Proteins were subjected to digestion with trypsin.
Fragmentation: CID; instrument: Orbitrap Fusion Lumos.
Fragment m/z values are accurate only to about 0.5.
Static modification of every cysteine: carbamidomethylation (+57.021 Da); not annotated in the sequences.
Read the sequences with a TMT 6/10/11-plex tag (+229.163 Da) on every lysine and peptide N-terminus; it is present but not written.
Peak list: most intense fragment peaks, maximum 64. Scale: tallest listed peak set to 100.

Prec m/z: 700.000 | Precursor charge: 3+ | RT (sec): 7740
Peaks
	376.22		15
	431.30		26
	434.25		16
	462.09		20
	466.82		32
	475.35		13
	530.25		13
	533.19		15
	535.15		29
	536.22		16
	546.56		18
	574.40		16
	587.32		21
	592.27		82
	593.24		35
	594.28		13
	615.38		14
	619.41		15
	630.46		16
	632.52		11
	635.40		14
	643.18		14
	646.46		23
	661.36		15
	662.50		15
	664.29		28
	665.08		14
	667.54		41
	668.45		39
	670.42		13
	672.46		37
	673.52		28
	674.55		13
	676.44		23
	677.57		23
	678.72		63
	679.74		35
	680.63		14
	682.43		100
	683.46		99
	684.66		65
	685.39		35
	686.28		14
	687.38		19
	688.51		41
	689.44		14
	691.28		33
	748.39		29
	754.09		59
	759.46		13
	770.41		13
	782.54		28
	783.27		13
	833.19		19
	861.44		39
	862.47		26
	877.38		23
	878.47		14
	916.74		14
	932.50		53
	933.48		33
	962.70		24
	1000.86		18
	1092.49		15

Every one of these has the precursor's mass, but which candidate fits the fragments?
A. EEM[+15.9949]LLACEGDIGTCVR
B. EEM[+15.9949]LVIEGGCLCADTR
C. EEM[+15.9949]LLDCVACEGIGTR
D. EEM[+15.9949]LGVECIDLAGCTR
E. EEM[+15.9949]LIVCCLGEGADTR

Choose A, EEM[+15.9949]LLACEGDIGTCVR.

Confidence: near certain, 99%
Fragment assignments: y3 +CVR 434.25; y4 +T 535.15; y5 +G 592.27; y8 +GDI 877.38; y11 2+ +ACE 619.41; b4 748.39; b5 +L 861.44; b6 +A 932.50; b7 +C 1092.49; b11 2+ 754.09; b12 2+ +G 782.54; b15 2+ +TCV 962.70; y6-H2O 687.38; b10-H2O 2+ 688.51; y5 M+1 593.24; b5 M+1 862.47; y8 M+1 878.47; b6 M+1 933.48